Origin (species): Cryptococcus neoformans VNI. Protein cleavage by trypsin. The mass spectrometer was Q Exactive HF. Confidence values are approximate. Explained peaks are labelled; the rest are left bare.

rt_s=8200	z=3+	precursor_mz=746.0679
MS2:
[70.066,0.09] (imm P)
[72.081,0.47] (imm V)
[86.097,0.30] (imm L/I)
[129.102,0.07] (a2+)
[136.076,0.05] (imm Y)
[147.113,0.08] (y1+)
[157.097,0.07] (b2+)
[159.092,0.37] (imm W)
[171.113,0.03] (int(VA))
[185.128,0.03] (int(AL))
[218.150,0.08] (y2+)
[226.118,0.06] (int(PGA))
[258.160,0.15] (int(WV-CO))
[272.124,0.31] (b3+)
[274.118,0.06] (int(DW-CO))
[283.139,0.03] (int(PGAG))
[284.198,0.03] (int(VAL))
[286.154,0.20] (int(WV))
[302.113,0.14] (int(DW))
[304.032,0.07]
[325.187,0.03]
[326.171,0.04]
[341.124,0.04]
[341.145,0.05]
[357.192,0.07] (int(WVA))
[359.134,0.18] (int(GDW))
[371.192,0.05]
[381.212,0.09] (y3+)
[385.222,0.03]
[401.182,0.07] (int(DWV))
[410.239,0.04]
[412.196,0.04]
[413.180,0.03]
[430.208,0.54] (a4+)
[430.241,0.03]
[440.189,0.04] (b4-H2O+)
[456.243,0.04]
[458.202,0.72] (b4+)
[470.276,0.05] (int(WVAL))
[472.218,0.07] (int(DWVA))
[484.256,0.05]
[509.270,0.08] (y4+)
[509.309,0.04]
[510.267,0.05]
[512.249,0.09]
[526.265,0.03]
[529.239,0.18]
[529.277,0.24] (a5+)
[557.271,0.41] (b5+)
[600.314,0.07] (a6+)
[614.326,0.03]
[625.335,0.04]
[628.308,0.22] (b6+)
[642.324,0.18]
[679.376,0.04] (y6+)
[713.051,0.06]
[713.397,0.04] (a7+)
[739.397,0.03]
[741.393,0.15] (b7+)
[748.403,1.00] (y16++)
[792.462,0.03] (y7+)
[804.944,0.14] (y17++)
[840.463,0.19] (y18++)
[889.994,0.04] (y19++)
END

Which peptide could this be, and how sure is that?
VGDWVALPGAGGGLGHLAVQYAK, high

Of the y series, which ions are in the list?
y1, y2, y3, y4, y6, y7, y16, y17, y18 and y19.